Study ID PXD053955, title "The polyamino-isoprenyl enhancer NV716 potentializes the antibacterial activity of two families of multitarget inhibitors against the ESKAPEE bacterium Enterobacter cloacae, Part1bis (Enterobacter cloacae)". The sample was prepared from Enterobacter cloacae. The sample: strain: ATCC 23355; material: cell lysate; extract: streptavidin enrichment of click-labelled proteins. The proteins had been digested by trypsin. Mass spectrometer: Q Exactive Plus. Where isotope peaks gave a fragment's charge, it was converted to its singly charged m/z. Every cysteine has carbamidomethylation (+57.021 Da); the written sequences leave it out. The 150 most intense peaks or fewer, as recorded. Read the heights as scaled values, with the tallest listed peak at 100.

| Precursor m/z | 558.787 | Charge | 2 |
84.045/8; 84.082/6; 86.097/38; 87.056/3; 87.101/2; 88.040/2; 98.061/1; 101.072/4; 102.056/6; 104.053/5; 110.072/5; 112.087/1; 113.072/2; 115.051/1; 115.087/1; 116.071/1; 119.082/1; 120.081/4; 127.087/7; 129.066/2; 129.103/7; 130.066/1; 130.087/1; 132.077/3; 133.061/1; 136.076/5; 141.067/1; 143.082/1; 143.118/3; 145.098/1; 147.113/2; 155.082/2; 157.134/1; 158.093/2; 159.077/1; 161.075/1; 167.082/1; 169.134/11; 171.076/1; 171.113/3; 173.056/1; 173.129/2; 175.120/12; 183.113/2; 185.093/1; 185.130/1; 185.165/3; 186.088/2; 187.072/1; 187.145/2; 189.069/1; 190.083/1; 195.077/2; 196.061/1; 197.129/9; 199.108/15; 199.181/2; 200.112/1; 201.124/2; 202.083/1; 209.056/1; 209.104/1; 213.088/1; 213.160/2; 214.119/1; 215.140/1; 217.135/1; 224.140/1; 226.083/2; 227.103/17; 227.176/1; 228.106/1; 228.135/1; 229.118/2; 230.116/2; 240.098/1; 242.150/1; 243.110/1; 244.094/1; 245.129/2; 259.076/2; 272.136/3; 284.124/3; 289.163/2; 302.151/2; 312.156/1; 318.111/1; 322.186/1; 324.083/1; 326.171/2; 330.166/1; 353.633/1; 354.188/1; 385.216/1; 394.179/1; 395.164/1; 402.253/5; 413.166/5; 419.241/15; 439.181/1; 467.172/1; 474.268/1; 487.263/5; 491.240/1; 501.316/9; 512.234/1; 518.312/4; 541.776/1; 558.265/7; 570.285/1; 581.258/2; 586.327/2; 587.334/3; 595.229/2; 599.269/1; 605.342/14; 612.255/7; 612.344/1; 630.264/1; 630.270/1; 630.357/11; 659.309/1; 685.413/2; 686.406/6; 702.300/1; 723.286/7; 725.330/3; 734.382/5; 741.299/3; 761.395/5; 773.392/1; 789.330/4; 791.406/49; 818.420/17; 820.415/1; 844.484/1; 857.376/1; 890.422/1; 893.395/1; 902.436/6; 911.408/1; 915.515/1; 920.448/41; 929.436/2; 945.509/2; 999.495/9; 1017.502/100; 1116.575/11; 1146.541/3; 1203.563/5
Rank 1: VPEGESVPFR
Conf.: 0.99
Modifications: none; Monoisotopic mass: 1115.5611 Da; Intensity explained: 55%; Cleavages seen: 9 of 9; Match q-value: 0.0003; Taxon: Enterobacter cloacae; Precursor neutral mass: 1115.559 Da
Peak identities: y(9) 1017.502 | y(7) 791.406 | y(8) 920.448 | int PE 227.103 | y(3) 419.241 | int PE-CO 199.108 | y(5) 605.342 | y(1) 175.120 | a(2) 169.134 | prec 1116.575 | b(2) 197.129 | y(9)-H2O 999.495 | imm E-H2O 84.045 | y(8)-H2O 902.436 | imm E 102.056 | int PEGE 413.166 | y(6) 734.382 | imm F 120.081 | y(4) 518.312 | int PEG 284.124 | y(5)-H2O 587.334 | b(3) 326.171 | int PF 245.129 | b(6)-H2O 581.258 | y(1)-NH3 158.093 | y(7)-H2O 773.392 | int PE isotope 228.106 | int PF-CO 217.135 | b(6) 599.269 | imm R-NH3 112.087 | int EG 187.072 | y(2) 322.186 | b(5) 512.234 | int EG-CO 159.077 | int PE-CO isotope 200.112